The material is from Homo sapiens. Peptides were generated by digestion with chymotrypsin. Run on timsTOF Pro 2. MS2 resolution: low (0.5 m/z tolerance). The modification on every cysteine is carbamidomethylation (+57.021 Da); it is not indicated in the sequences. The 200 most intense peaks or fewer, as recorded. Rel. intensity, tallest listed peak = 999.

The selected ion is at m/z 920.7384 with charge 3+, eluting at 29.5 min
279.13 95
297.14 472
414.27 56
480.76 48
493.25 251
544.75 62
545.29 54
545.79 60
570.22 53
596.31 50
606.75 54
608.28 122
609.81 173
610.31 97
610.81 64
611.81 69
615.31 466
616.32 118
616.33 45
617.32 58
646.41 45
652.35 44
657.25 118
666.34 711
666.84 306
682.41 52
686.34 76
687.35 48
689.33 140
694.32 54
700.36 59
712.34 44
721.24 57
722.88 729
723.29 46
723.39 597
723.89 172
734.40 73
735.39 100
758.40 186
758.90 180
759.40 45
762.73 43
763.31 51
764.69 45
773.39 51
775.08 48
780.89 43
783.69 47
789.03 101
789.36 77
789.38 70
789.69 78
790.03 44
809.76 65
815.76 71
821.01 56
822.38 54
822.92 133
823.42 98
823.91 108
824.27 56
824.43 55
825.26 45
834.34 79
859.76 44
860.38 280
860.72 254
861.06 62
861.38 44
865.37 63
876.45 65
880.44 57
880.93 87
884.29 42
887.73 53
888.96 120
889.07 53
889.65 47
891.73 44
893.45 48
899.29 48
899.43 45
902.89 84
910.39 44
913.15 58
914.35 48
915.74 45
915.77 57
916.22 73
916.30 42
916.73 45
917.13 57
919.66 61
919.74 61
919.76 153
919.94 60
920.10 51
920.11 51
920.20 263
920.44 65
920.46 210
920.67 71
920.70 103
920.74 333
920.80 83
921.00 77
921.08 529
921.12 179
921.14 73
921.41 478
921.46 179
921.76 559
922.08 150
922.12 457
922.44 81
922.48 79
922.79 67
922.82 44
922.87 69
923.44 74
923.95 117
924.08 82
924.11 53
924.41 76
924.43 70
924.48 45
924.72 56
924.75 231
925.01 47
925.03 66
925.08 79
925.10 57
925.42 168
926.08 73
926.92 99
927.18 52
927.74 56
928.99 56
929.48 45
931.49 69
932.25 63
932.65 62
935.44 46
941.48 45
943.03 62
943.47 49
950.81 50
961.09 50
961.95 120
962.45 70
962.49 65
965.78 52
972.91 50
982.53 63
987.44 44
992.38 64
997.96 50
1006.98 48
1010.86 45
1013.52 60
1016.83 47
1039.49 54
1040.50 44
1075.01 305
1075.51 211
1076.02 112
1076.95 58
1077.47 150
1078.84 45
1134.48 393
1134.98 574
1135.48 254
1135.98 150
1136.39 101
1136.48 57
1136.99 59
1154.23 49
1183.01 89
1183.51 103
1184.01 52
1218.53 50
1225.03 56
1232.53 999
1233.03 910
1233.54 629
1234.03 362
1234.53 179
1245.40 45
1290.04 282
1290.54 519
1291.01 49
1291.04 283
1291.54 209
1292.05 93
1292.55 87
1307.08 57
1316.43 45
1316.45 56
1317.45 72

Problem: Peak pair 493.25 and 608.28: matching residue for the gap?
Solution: gap=115.03; residue=aspartate (D); residue mass=115.03

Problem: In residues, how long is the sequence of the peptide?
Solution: 23 residues long.

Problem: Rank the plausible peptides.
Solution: KHLEPEPEEEIIAEDYDDDPVDY
Confidence: 99%

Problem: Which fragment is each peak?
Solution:
m/z 297.14: y2
m/z 493.25: y4
m/z 608.28: y5
m/z 723.39: y6
m/z 1245.40: y10
m/z 734.40: b6
m/z 1218.53: b10
m/z 609.81: b10++
m/z 666.34: b11++
m/z 722.88: b12++
m/z 758.40: b13++
m/z 822.92: b14++
m/z 961.95: b16++
m/z 1077.47: b18++
m/z 1134.98: b19++
m/z 1183.51: b20++
m/z 1232.53: b21++
m/z 1290.54: b22++
m/z 860.72: b22+++
m/z 279.13: y2-H2O

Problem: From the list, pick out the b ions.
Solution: b6, b10, b11, b12, b13, b14, b16, b18, b19, b20, b21 and b22.